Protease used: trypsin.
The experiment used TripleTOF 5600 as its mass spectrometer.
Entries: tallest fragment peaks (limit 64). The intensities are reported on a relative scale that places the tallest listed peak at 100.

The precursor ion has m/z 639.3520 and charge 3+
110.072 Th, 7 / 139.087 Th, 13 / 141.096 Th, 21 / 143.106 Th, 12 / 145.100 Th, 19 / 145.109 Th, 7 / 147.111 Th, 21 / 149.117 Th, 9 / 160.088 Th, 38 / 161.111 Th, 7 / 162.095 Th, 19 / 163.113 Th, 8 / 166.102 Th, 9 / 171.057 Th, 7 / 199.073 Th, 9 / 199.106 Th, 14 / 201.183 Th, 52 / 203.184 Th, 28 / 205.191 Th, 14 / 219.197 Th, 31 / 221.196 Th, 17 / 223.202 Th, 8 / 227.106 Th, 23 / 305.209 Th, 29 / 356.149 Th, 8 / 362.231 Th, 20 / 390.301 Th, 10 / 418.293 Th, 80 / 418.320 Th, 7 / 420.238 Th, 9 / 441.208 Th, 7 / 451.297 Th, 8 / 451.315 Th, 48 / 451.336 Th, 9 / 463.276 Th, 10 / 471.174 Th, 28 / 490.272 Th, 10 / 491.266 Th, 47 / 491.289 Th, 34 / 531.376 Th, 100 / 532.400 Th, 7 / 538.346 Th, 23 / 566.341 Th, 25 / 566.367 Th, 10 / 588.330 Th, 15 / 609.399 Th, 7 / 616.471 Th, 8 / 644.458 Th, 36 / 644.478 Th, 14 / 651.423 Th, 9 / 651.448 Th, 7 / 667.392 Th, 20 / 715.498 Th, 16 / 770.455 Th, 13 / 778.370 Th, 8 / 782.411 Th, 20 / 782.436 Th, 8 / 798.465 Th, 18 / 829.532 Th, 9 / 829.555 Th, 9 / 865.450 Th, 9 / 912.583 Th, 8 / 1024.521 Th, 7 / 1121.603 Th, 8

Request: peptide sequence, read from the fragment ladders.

Precursor neutral mass is 1915.034 Da (m/z 639.3520, charge state 3+).

Reading from the C-terminal end, the y series starts at water plus a proton (19.018):
y1 451.315: +432.297 = K(+304.21)
y2 566.341: +115.026 = D
y3 667.392: +101.051 = T
y4 782.411: +115.019 = D
What remains between the final y ion and the whole peptide (MH+)? 1133.63 = a gap of unknown composition

b ladder (N-terminus first), start = proton (1.007):
b1 418.293: +417.286 = L/I with the terminal +304.21
b2 531.376: +113.083 = L/I
b3 644.458: +113.082 = L/I
b4 715.498: +71.040 = A
b5 829.532: +114.034 = N

Between the cleavages of b 829.532 and y 782.411, by the precursor mass: 305.11 = a gap of unknown composition

Result: [iTRAQ8plex]-LLLAN[305.11 Da]DTDK[iTRAQ8plex], incomplete where a mass is shown. L is written for L/I.

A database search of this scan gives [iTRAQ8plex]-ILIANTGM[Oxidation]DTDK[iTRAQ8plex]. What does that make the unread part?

TGM[Oxidation] accounts for the 305.11 gap (calc. 305.105).
Total: 1915.055 Da calculated, 1915.034 Da from the precursor.

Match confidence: 99%
Peak annotations:
y1: 451.315
y2: 566.341
y3: 667.392
y4: 782.411
b1: 418.293
b2: 531.376
b3: 644.458
b4: 715.498
b5: 829.532
y5-CH4SO: 865.450
b6-H2O: 912.583
a1: 390.301
a3: 616.471
cleaved tag: 305.209